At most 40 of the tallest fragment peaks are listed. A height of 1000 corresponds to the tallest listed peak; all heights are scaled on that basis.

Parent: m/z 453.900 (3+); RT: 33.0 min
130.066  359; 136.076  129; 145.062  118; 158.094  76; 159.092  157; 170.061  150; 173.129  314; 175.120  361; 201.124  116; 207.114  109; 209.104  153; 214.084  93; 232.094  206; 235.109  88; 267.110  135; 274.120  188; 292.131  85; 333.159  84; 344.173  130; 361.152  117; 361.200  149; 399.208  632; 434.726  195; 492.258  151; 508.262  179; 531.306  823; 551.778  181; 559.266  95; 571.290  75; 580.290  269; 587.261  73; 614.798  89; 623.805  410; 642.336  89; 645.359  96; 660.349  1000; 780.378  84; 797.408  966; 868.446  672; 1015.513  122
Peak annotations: 175.120 y1; 361.200 y2; 531.306 y4; 660.349 y5; 797.408 y6; 399.208 y6(2+); 868.446 y7; 434.726 y7(2+); 1015.513 y8; 508.262 y8(2+); 551.778 y9(2+); 580.290 y10(2+); 623.805 y11(2+); 201.124 b2; 158.094 y1-NH3; 344.173 y2-NH3; 780.378 y6-NH3; 614.798 y11-H2O(2+); 173.129 a2; 145.062 int(SG); 207.114 int(SF-CO); 209.104 int(AH); 214.084 int(SGS-H2O); 232.094 int(SGS); 235.109 int(SF); 267.110 int(HQ[Deamidated]); 274.120 int(GSF-H2O); 292.131 int(GSF); 159.092 imm W
Possible sequences:
1. LSGSFAHQ[Deamidated]GLWR (99%)
Mods: deamidation on Q8
Elemental formula: C62H90N18O17
Calculated monoisotopic mass: 1358.6731 Da
Backbone bonds with an ion: 10 of 11
From protein: Lens fiber membrane intrinsic protein (LIM2, P55344)
Residues: 33-44
Precursor neutral mass: 1358.678 Da
Residues the ladder does not order: G9-L10

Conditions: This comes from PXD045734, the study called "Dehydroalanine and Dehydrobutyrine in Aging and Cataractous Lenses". Material from Homo sapiens was analysed. The sample: material: lens fiber cells; extract: urea-insoluble fraction. The digesting enzyme was trypsin. For these measurements the instrument was Q Exactive and fragmentation was done by HCD.